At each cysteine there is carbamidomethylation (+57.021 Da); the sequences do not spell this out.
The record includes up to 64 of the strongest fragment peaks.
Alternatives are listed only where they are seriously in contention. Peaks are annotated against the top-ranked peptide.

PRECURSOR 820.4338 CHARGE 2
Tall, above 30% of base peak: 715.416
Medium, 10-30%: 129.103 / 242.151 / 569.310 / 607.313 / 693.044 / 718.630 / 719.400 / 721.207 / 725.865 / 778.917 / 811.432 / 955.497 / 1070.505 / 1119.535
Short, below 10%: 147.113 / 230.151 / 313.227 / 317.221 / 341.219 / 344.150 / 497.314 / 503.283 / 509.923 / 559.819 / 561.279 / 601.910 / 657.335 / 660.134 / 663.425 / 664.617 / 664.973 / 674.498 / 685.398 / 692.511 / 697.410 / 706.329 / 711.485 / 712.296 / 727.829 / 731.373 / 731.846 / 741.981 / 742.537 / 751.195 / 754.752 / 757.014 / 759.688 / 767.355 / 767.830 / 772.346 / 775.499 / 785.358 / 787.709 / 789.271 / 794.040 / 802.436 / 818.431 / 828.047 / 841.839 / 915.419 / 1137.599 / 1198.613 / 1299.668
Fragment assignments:
129.103: y1-H2O
147.113: y1
242.151: b3
313.227: a4
341.219: b4
503.283: y4
569.310: b11^2
685.398: b7
811.432: precursor-H2O^2
818.431: y7
955.497: y8
1070.505: y9
1137.599: b11
1198.613: y10
1299.668: y11
Candidate sequences:
1. AAVVTKN[Deamidated]HTVDIQDK (prob. 99%)
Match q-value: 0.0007
Measured neutral mass: 1638.853 Da
Order not shown by the fragments: A1-V3, T9-D11, I12-D14

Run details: Proteolysis was carried out with trypsin. Fragmentation: HCD; instrument: LTQ Orbitrap Elite.